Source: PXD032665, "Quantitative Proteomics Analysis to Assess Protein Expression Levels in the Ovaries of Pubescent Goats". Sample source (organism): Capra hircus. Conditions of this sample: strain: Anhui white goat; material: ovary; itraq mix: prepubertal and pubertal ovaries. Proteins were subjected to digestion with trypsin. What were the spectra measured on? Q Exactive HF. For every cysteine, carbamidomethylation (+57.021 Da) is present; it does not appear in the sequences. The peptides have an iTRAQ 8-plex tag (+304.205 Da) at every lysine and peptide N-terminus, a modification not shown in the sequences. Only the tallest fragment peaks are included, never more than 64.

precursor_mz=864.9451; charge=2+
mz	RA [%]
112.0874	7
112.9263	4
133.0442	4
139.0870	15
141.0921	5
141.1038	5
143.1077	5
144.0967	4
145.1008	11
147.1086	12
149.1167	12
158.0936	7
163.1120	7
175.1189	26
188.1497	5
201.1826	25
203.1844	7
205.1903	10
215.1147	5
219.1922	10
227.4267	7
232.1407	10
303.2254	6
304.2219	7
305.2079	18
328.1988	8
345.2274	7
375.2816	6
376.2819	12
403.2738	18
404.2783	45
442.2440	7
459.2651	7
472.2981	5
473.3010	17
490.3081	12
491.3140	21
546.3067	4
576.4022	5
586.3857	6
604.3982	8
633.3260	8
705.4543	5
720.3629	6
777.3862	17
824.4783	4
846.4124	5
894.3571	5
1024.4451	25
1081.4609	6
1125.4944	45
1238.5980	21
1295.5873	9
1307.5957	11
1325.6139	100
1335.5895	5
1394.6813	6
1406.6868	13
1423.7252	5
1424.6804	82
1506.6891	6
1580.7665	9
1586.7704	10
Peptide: VSITCSGSSSNIGR
P(correct): 0.99
Not ruled out: n/a
Modified residues: only the fixed ones | Chemical formula: C62[13C]7H121N22[15N]O26S | Calculated monoisotopic mass: 1727.8779 Da | Precursor error: -1.3 ppm | Matched intensity: 54% | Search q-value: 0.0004 | Protein: Ig-like domain-containing protein (A0A452E8D3) | Position in protein: 37-50
Assigned peaks:
175.1189	y1
232.1407	y2
345.2274	y3
459.2651	y4
546.3067	y5
633.3260	y6
720.3629	y7
777.3862	y8
1024.4451	y10
1125.4944	y11
1238.5980	y12
1325.6139	y13
404.2783	b1
491.3140	b2
604.3982	b3
705.4543	b4
158.0936	y1-NH3
215.1147	y2-NH3
328.1988	y3-NH3
442.2440	y4-NH3
846.4124	y9-H2O
1307.5957	y13-H2O
473.3010	b2-H2O
586.3857	b3-H2O
376.2819	a1
576.4022	a3
112.0874	immonium R-NH3
133.0442	immonium C(cam)